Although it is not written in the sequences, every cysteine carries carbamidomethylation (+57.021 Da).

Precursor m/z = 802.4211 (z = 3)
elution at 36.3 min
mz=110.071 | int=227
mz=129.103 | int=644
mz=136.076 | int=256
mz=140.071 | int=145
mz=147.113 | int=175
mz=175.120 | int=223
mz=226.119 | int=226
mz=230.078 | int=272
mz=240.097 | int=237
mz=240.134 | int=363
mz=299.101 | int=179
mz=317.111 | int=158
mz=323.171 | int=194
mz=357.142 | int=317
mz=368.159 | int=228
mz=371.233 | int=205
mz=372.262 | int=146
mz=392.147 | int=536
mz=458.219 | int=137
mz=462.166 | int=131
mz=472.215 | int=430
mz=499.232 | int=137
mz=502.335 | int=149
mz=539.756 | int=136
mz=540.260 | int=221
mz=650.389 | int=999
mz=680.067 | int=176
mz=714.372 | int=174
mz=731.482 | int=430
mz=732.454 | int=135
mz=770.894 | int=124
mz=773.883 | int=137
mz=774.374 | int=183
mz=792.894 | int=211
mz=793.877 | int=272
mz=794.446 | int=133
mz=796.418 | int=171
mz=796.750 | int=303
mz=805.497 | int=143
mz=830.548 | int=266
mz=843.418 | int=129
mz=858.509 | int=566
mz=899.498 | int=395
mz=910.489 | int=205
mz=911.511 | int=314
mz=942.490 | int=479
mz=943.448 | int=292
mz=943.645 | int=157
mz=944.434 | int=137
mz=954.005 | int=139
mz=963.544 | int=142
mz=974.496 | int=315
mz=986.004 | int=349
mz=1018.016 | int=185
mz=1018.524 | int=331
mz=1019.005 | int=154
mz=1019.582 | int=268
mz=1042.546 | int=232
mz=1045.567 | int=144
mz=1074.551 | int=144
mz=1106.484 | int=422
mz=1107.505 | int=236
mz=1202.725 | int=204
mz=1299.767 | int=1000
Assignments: 110.071 immonium H, 136.076 immonium Y, 175.120 y1, 230.078 b2, 299.101 b3-H2O, 317.111 b3, 357.142 int. PGSD, 462.166 b4-H2O, 472.215 b8²⁺, 499.232 int. PTHY, 502.335 y4, 650.389 y12²⁺, 731.482 y6, 796.418 parent-H2O³⁺, 796.750 parent-NH3³⁺, 830.548 y7, 899.498 y16²⁺, 943.448 b17-H2O²⁺, 943.645 y8, 963.544 y17²⁺, 1106.484 b9, 1202.725 y11, 1299.767 y12
Match: NDSYKPTHYPGSDIVTKTLLR
Confidence: 99%
Chemical formula: C107H169N29O34; Monoisotopic mass: 2404.2387 Da; Precursor mass error: +1.2 ppm; Observed mass: 2404.241 Da

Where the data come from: The sample: run type: standard. Fragment ions were generated by HCD. The sample consists of synthetic peptides.